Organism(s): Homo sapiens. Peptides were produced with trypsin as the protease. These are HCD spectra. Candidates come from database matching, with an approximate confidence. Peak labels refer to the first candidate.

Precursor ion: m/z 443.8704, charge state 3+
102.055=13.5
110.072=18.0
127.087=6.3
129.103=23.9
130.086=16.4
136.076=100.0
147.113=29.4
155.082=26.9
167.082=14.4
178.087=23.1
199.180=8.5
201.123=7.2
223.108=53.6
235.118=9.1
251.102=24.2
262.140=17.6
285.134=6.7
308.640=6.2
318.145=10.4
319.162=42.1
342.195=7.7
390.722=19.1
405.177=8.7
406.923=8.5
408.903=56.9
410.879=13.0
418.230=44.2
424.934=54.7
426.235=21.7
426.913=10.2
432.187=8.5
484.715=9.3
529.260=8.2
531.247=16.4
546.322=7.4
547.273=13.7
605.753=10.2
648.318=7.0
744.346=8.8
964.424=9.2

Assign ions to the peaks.
147.113 y1 +K; 262.140 y2 +D; 319.162 y3 +G; 418.230 y4 +V; 547.273 y5 +E; 648.318 y6 +T; 251.102 b2 +YS; 405.177 b4 +PG; 129.103 y1-H2O; 130.086 y1-NH3; 529.260 y5-H2O; 744.346 y7-H2O; 531.247 y10-H2O^2+; 223.108 a2; 127.087 PG-CO internal; 155.082 PG internal; 318.145 PGY internal; 432.187 PGYN internal; 102.055 imm(E); 136.076 imm(Y)

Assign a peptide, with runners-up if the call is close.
{"YSPGYNTEVGDK": "99%"}

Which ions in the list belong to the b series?
b2 and b4.

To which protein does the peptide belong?
NADH dehydrogenase [ubiquinone] 1 alpha subcomplex subunit 10, mitochondrial (NDUFA10, O95299), residues 339 to 350.

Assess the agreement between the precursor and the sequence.
The expected m/z is 443.8701, making the error +0.7 ppm.

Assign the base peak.
m/z 136.076 represents imm(Y), namely the immonium ion of tyrosine.